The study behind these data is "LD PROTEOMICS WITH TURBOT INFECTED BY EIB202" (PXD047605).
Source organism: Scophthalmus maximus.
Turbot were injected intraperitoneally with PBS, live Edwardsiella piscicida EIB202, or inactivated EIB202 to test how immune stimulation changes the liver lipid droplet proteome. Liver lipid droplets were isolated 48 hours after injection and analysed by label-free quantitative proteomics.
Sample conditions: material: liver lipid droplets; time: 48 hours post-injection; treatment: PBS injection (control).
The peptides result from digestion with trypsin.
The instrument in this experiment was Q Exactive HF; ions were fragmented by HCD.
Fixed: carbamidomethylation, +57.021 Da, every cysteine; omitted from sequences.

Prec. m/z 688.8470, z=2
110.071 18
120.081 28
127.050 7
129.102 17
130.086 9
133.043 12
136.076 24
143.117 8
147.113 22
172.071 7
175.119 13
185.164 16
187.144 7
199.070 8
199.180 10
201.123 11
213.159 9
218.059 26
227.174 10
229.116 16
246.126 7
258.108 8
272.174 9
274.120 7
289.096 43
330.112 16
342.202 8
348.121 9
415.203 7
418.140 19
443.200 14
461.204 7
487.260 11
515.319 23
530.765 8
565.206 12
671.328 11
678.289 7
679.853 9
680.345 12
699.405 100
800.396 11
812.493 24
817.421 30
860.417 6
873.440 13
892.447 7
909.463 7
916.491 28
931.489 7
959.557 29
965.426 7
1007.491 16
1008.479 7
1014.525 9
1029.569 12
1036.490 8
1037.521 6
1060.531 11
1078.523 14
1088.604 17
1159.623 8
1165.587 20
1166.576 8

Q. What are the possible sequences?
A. CGAEFLPSPLASK, 0.99

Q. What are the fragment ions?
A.
ion	m/z
imm(F)	120.081
y1-H2O	129.102
y1-NH3	130.086
a1	133.043
y1	147.113
b2	218.059
internal GAE	258.108
b3	289.096
b4	418.140
y5	515.319
b5	565.206
b6	678.289
y7	699.405
y8	812.493
y9	959.557
y10	1088.604
y11	1159.623

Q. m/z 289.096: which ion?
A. The peak at m/z 289.096 belongs to b3, i.e. the first 3 residues (CGA), charge 1+.

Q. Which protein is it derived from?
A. Putative plexin-B2-like (SMAX5B_019274, A0A2U9B3F2), residues 397 to 409; the same sequence is also encoded elsewhere (other genes: 6).